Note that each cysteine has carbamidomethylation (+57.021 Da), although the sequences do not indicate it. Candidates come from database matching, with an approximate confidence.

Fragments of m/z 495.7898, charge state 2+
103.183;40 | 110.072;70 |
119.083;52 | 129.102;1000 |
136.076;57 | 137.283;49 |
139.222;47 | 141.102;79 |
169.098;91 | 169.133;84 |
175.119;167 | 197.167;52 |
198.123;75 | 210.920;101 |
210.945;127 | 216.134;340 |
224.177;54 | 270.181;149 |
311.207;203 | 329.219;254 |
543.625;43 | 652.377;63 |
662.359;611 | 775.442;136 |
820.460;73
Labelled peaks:
y1+ 175.12
y5+ 662.36
y6+ 775.44
b2+ 216.13
b3+ 329.22
b2-H2O+ 198.12
b3-H2O+ 311.21
immonium Y 136.08
Top candidate: SKLPVYQR, fairly high, 90%
Modifications: none
Share of listed intensity explained: 46%
Cleavages seen: 3 of 7
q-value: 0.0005
Protein's organism: Cupriavidus necator
Residues whose order the peaks leave open: S1-K2, P4-Q7

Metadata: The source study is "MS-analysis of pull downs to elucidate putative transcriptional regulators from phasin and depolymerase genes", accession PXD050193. Species: Cupriavidus necator H16. Conditions of this sample: strain: Re2058/pCB113 (derived from H16); material: promoter pull-down eluate from crude protein extract; medium: mineral salts medium with canola oil and urea; treatment: promoter DNA pull-down. Proteins were subjected to digestion with trypsin. Spectra from Q Exactive HF. Charge deconvolution was applied to those fragments whose charge was readable.